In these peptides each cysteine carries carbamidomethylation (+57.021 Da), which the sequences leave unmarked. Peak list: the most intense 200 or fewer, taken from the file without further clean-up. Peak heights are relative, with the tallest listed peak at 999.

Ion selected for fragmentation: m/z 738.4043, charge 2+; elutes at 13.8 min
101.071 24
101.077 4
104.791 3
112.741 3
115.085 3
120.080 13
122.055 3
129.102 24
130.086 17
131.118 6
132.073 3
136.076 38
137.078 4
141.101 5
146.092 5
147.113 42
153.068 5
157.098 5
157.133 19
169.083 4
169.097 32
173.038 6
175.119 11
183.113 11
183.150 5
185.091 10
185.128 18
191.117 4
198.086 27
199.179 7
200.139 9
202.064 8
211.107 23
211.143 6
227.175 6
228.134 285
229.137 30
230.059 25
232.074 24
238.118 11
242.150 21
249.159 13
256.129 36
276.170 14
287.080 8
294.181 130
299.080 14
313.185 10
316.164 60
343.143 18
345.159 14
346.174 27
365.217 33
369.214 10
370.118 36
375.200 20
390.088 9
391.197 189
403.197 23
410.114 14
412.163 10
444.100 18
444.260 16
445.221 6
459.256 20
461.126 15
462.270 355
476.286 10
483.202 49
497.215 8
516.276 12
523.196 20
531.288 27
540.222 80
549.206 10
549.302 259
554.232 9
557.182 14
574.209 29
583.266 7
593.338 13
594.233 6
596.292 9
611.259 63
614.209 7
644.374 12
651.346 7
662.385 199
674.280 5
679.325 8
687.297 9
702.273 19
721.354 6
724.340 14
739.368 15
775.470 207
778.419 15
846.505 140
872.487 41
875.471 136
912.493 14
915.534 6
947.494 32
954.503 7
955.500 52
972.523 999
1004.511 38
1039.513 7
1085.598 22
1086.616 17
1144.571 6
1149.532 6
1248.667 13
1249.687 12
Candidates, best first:
  LNYLPPNASALFR (99%)
PTMs: none
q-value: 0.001
Neutral mass: 1474.794 Da
Interpreted peaks: immonium F (120.080), immonium Y (136.076), immonium Y isotope (137.078), int(AL-CO) (157.133), y1 (175.119), int(LP-CO) (183.150), int(AL) (185.128), a2 (200.139), b2-NH3 (211.107), int(LP) (211.143), b2 (228.134), b2 isotope (229.137), b3 (391.197), y5 (593.338), y7 (778.419), y8 (875.471), y9-NH3 (955.500), y9 (972.523), y10 (1085.598), y11 (1248.667)

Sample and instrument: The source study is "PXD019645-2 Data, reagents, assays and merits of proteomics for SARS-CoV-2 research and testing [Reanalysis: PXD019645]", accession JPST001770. Proteins were cut into peptides with trypsin. Acquired on Orbitrap Fusion Lumos.